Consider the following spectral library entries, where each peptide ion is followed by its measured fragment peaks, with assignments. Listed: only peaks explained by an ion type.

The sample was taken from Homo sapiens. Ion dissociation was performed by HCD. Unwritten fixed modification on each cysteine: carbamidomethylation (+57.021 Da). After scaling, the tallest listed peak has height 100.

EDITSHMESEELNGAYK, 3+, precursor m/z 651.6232
{110.072, 21} imm(H)
{129.102, 22} y1-H2O
{136.076, 23} imm(Y)
{147.113, 30} y1
{189.087, 15} int(TS)
{217.082, 50} a2
{225.098, 31} int(SH)
{227.066, 42} b2-H2O
{243.109, 18} int(NGA)
{245.077, 48} b2
{310.176, 64} y2
{326.144, 28} int(TSH)
{340.149, 17} b3-H2O
{356.139, 15} int(SHM)
{438.235, 54} y4
{441.199, 38} b4-H2O
{457.184, 16} int(TSHM)
{485.181, 19} int(SHME)
{535.249, 15} y5-NH3
{552.278, 100} y5
{695.804, 13} y12-NH3++
{704.314, 32} y12++
{704.811, 37} y12++ isotope
{747.830, 32} y13++
{748.329, 37} y13++ isotope
{776.395, 17} y7-H2O
{789.348, 17} y14-H2O++
{789.849, 26} y14-H2O++ isotope
{794.405, 91} y7
{798.353, 67} y14++
{854.892, 34} y15++
{923.438, 27} y8
{925.369, 71} b8-H2O
{1010.478, 48} y9
{1012.399, 28} b9-H2O
{1139.514, 29} y10
{1141.452, 34} b10-H2O
Match confidence: 99%

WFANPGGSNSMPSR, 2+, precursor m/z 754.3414
{120.081, 17} imm(F)
{159.092, 24} imm(W)
{175.120, 13} y1
{219.113, 3} int(FA)
{306.161, 38} a2
{333.156, 7} int(FAN)
{334.156, 30} b2
{359.204, 19} y3
{405.194, 16} b3
{490.246, 3} y4
{495.228, 23} y10++
{502.211, 8} b4-NH3
{519.229, 5} b4
{577.277, 3} y5
{656.282, 3} b6-NH3
{691.322, 4} y6
{745.830, 3} precursor-NH3++
{778.346, 7} y7
{835.379, 7} y8
{892.400, 15} y9
{971.446, 3} y10-H2O
{989.452, 100} y10
{1103.499, 16} y11
{1174.528, 36} y12
{1321.616, 3} y13
Match confidence: 99%